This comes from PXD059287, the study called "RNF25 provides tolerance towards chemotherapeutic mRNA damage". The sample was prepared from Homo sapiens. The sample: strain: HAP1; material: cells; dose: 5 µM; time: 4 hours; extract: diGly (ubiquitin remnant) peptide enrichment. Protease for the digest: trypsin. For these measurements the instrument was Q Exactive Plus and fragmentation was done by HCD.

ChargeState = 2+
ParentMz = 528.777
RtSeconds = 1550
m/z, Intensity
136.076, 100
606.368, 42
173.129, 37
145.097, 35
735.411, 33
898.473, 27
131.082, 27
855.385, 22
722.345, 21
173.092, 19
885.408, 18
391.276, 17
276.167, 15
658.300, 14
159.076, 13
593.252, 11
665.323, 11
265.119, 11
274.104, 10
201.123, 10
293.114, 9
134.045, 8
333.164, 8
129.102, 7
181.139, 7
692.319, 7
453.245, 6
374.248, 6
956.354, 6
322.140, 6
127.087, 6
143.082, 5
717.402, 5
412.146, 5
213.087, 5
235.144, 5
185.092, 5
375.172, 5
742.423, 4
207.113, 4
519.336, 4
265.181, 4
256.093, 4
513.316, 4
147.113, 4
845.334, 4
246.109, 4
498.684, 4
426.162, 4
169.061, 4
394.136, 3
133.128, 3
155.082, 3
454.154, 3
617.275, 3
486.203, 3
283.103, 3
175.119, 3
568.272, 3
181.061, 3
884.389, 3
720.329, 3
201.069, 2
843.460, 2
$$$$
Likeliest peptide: SAYESQPIR(+6.02)
Confidence: confident, 99%
Other candidates: none
Modifications: a heavy SILAC label on R9
Formula: C39[13C]6H71N13O16
Theoretical neutral mass: 1055.5343 Da
Cleavages seen: 6 of 8
Organism: Homo sapiens
Precursor neutral mass: 1055.539 Da
Stretches of unproven order: S1-A2, P7-I8
What each peak is:
mz,ion
136.076,immonium Y
606.368,y5
735.411,y6
898.473,y7
131.082,a2
391.276,y3
159.076,b2
265.119,internal-YE-CO
293.114,internal-YE
181.139,y1
374.248,y3-NH3
322.140,b3
717.402,y6-H2O
519.336,y4